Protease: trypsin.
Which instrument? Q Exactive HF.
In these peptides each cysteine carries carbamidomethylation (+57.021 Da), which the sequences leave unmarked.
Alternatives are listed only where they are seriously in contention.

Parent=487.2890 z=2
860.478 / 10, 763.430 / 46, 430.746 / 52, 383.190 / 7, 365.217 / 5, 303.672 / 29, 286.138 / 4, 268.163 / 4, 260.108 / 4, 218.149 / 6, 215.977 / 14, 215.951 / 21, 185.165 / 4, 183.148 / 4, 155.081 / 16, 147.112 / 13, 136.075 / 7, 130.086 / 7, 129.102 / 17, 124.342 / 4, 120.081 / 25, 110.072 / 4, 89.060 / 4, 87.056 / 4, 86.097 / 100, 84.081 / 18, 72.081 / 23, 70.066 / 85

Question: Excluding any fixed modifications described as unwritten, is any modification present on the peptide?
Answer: Modifications to report: none.

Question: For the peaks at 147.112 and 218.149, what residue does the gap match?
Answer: Measured gap 71.037 versus residue mass 71.037: a match to alanine (A).

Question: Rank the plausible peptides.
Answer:
#1 LPGIDLFAK (99%)

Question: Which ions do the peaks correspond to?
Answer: 147.112 = y1, 218.149 = y2, 365.217 = y3, 763.430 = y7, 860.478 = y8, 430.746 = y8++, 268.163 = b3, 129.102 = y1-H2O, 130.086 = y1-NH3, 183.148 = a2, 155.081 = internal-PG, 286.138 = internal-GID, 383.190 = internal-PGID, 70.066 = imm P, 84.081 = imm K-NH3, 86.097 = imm L/I, 120.081 = imm F

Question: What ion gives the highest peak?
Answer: m/z 86.097 = imm L/I; the immonium ion of leucine or isoleucine.

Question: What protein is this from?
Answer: DNA translocase FtsK (ftsK, Q8DSX7), residues 318 to 326.

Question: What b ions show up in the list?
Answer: b3.